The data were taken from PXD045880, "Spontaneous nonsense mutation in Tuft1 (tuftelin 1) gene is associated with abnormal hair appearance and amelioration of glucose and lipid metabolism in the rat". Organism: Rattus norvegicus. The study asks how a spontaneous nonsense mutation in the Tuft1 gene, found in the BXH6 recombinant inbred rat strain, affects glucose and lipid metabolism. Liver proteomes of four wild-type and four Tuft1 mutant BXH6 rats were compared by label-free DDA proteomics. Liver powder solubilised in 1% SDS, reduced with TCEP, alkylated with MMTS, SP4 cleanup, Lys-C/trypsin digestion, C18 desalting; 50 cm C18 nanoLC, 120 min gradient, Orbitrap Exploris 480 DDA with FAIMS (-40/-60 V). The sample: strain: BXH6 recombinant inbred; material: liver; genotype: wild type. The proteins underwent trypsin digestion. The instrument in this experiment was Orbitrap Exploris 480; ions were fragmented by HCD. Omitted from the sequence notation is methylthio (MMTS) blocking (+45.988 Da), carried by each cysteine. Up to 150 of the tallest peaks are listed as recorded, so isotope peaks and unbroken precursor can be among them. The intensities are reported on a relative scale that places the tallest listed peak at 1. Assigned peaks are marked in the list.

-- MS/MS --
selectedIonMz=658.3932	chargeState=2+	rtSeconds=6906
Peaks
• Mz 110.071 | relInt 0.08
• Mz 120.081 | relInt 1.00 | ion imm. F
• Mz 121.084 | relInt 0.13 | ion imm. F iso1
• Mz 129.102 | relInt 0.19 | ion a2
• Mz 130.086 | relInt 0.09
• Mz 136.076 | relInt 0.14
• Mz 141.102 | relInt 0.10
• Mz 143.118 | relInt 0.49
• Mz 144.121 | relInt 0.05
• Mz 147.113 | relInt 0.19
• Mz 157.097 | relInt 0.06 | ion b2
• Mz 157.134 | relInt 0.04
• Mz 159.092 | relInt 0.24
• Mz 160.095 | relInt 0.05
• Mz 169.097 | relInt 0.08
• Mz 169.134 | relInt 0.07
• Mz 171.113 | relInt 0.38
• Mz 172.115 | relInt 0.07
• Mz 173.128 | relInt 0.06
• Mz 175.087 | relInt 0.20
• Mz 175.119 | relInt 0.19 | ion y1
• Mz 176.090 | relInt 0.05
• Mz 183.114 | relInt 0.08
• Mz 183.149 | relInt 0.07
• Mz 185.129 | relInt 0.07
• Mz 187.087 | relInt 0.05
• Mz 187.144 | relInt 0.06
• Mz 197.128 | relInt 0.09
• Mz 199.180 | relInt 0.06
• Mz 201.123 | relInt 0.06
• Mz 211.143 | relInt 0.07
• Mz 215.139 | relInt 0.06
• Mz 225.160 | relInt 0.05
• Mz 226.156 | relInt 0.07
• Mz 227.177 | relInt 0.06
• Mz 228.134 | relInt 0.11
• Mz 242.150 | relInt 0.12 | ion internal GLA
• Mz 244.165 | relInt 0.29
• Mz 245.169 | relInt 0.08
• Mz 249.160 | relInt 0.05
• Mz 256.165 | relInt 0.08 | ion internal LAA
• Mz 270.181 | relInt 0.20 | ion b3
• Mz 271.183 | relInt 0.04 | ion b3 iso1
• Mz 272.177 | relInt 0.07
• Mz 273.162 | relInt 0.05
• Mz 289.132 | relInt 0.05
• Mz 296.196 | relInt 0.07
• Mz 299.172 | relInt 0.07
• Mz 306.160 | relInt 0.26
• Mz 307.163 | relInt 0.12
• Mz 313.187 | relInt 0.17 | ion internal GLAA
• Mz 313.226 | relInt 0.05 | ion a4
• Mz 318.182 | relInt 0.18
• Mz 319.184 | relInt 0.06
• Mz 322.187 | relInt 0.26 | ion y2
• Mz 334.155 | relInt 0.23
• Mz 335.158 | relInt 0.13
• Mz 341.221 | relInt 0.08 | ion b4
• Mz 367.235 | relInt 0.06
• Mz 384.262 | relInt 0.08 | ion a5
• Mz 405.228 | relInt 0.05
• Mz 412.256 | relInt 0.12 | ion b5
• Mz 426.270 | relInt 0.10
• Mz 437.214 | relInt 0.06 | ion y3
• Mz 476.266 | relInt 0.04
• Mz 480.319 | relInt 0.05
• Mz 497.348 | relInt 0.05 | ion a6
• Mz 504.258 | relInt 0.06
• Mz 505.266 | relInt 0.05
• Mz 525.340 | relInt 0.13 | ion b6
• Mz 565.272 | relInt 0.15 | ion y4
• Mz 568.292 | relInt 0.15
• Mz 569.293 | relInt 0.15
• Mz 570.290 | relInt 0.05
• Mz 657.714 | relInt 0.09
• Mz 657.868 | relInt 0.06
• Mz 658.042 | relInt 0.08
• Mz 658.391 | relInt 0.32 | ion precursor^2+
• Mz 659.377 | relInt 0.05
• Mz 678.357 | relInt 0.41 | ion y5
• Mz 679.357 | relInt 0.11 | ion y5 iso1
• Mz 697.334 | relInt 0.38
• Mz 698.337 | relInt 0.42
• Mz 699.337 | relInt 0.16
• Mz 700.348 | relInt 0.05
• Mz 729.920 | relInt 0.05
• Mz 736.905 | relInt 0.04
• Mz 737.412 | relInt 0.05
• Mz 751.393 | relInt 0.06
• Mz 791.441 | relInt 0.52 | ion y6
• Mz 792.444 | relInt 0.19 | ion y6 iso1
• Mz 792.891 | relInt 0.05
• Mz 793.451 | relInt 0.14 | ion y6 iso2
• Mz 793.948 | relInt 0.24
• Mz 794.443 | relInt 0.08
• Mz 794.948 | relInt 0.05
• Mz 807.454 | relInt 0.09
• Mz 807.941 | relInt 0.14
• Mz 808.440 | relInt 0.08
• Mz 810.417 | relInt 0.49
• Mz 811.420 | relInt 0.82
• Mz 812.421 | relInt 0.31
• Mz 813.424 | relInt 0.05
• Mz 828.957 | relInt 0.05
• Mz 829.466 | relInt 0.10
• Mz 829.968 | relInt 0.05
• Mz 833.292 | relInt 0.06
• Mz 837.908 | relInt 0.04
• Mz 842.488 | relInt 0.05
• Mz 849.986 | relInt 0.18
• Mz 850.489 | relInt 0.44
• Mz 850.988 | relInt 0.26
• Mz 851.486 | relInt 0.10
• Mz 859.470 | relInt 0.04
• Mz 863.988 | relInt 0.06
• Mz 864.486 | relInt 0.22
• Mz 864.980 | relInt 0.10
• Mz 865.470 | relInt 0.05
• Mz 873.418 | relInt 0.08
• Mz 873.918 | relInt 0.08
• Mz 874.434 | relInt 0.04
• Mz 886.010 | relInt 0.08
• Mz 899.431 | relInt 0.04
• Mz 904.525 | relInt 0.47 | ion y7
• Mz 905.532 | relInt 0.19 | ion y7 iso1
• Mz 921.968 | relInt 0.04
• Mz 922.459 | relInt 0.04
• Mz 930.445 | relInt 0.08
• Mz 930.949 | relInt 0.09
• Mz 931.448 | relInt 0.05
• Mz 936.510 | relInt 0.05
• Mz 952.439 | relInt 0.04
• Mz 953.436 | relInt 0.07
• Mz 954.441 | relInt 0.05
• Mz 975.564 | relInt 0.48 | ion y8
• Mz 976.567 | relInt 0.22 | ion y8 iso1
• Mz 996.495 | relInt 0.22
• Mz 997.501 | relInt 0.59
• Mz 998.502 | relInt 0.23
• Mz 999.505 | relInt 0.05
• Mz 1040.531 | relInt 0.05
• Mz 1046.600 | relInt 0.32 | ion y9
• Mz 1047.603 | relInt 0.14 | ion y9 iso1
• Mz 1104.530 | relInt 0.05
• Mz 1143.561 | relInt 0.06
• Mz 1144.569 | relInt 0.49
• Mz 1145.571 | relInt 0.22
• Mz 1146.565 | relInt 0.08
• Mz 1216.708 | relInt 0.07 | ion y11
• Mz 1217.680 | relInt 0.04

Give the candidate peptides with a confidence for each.
VGLAALIIQDFR (secure, 99%)

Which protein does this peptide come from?
Probable arginine--tRNA ligase, mitochondrial (Rars2, B0BNA3), residues 427 to 438.

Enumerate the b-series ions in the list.
b2, b3, b4, b5 and b6.

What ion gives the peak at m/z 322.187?
The peak at m/z 322.187 is the ion y2, which here means the last 2 residues (FR), charge 1+.